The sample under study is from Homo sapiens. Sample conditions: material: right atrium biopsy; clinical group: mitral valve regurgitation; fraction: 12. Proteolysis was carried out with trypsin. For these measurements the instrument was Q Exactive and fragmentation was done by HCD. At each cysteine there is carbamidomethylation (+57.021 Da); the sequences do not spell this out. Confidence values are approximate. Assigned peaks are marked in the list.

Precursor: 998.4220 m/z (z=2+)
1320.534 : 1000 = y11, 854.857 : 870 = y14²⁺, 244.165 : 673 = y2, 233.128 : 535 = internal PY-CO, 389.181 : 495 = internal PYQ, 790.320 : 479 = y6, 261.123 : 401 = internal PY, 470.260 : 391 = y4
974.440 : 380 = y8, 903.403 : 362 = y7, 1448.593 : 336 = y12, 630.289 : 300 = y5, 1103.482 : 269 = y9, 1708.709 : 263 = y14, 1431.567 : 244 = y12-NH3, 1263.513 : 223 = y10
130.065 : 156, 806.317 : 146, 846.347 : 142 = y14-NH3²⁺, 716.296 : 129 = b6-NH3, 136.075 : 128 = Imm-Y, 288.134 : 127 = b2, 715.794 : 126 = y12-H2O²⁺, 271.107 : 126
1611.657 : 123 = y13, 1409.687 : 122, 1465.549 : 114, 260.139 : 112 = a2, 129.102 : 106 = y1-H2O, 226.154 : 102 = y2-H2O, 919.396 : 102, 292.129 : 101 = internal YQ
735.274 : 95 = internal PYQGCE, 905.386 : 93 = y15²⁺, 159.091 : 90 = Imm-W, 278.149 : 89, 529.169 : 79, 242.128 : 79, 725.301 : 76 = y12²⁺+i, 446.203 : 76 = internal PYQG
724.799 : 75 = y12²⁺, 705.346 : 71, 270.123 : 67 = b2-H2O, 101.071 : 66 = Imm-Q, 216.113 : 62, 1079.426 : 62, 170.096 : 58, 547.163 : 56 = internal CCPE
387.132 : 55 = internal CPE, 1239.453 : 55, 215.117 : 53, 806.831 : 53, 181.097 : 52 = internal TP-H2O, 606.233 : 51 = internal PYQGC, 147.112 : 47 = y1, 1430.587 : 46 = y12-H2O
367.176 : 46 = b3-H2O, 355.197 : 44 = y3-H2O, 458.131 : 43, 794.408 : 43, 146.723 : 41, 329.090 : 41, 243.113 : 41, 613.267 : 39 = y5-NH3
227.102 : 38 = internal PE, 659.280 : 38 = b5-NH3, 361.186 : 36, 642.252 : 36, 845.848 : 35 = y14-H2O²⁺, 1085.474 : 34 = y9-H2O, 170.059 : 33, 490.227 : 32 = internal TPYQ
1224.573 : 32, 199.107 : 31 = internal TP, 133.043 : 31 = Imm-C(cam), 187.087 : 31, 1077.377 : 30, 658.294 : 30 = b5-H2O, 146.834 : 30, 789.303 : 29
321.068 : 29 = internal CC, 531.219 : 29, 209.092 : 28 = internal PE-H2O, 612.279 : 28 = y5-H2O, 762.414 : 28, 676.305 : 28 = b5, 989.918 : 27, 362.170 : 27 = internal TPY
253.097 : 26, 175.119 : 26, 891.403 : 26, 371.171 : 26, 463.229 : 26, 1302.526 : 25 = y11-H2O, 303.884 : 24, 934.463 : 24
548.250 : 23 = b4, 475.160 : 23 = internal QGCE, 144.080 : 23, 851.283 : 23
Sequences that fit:
  WTPYQGCEALCCPEPK, 99%
Formula: C86H126N22O27S3
Precursor mass error: -1.5 ppm
Explained intensity: 82%
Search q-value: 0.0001
From protein: C4b-binding protein alpha chain (C4BPA, P04003)
Precursor neutral mass: 1994.829 Da